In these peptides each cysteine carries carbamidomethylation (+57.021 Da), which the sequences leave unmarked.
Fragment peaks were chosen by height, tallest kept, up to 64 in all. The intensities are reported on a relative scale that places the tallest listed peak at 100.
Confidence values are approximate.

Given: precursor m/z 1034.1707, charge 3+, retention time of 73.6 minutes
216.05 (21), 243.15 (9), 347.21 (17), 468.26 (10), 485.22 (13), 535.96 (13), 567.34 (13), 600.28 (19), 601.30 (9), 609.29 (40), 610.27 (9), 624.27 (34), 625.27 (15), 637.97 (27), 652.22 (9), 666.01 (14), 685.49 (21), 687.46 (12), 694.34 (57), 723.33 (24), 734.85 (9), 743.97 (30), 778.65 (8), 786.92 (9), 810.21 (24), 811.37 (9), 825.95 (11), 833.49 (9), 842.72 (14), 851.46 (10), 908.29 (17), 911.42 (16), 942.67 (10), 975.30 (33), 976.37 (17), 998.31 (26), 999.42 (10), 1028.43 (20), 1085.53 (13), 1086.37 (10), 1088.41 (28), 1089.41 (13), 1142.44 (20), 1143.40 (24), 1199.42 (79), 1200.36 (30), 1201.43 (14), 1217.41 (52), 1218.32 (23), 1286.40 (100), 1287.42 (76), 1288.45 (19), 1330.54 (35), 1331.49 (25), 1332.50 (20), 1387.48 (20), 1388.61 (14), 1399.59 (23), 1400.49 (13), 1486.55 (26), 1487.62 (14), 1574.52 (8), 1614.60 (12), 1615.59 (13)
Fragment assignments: 347.21 is y(3) +AEK, 624.27 is y(6) +GGY, 723.33 is y(7) +V, 810.21 is y(8) +S, 911.42 is y(9) +T, 998.31 is y(10) +S, 1085.53 is y(11) +S, 1142.44 is y(12) +G, 1199.42 is y(13) +G, 1286.40 is y(14) +S, 1399.59 is y(15) +I, 1614.60 is y(17) +SQ, 975.30 is b(9), 1088.41 is b(10) +L, 1217.41 is b(11) +E, 609.29 is b(11)(2+), 1330.54 is b(12) +I, 1387.48 is b(13) +G, 694.34 is b(13)(2+), 743.97 is b(14)(2+) +V, 851.46 is b(16)(2+) +SQ, 908.29 is b(17)(2+) +I, 1486.55 is b(14) or y(30)(2+), 1028.43 is prec-H2O(3+), 625.27 is y(6) iso1, 811.37 is y(8) iso1, 976.37 is b(9) iso1, 999.42 is y(10) iso1, 1086.37 is y(11) iso1, 1089.41 is b(10) iso1, 1200.36 is y(13) iso1, 1218.32 is b(11) iso1, 1287.42 is y(14) iso1, 1331.49 is b(12) iso1, 1388.61 is b(13) iso1, 1400.49 is y(15) iso1, 1615.59 is y(17) iso1
Top hit: ESASSREEVLEIGVSQISGGSSTSVGGYAEK
Certainty: 99%
Molecular formula: C128H210N36O53
Calculated mass: 3099.4844 Da
Precursor mass error: +1.9 ppm
Cleavages seen: 17 of 30
Order not shown by the fragments: E1-V9, S15-Q16, G26-Y28, A29-K31

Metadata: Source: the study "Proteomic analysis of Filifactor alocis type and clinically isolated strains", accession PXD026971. Sampled organism(s): Filifactor alocis. Sample conditions: material: cells; medium: fastidious anaerobe agar; time: 3 days; extract: tryptic digest (PreOmics iST). The proteins had been digested by trypsin. Measured on Orbitrap Fusion (HCD). Fragment m/z values are accurate only to about 0.5.